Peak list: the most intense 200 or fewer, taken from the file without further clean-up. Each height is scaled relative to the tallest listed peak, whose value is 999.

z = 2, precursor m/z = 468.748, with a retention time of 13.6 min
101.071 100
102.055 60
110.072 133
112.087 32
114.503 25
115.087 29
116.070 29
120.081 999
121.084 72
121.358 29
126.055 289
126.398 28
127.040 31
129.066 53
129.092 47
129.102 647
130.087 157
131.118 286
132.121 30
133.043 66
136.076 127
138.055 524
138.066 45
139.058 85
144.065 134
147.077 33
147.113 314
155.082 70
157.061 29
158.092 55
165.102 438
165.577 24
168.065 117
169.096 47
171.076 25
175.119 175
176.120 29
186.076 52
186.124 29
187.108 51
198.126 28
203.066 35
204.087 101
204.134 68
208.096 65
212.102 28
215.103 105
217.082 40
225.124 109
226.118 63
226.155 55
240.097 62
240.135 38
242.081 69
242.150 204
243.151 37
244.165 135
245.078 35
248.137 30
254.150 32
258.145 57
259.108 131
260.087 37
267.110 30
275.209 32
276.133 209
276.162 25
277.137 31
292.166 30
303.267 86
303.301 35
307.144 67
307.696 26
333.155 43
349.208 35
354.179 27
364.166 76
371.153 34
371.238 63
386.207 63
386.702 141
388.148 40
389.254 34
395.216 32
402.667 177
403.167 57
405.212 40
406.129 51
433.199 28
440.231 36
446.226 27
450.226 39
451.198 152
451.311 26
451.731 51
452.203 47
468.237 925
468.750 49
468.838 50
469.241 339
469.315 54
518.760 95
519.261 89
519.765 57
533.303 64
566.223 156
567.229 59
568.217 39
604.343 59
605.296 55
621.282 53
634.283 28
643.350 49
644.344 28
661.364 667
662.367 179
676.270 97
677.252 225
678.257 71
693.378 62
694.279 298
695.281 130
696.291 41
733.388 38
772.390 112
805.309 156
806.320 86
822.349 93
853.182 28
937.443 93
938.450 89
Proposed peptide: FQGAGSNKK [0.99]
PTMs: none
Theoretical neutral mass: 935.4825 Da
Share of listed intensity explained: 31%
Cleavages seen: 7 of 8
Order not fixed by the main ion series: G5-S6
Matched peaks: y1 = 147.113, y2 = 275.209, y3 = 389.254, y5 = 533.303, y6 = 604.343, y7 = 661.364, y8^2+ = 395.216, b2 = 276.133, b3 = 333.155, y1-H2O = 129.102, y1-NH3 = 130.087, y3-H2O = 371.238, y7-H2O = 643.350, y7-NH3 = 644.344, y8-NH3 = 772.390, y8-H2O^2+ = 386.207, y8-NH3^2+ = 386.702, b2-NH3 = 259.108, a2 = 248.137, precursor^2+ = 468.750, imm(Q) = 101.071, imm(F) = 120.081, imm(F) isotope = 121.084, b2 isotope = 277.137, y7 isotope = 662.367
Probable co-eluting peptide: IQQDSGC[Carbamidomethyl]K [z=2] - b2 = 242.150, y2 = 307.144, y3 = 364.166, y4 = 451.198, y5 = 566.223, y6 = 694.279

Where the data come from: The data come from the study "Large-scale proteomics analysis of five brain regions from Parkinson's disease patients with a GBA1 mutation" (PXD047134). Sample: Homo sapiens. Recorded for this sample: material: brain tissue; clinical group: idiopathic Parkinson's disease. The digesting enzyme was trypsin. MS2 spectra: HCD, acquired on Q Exactive HF.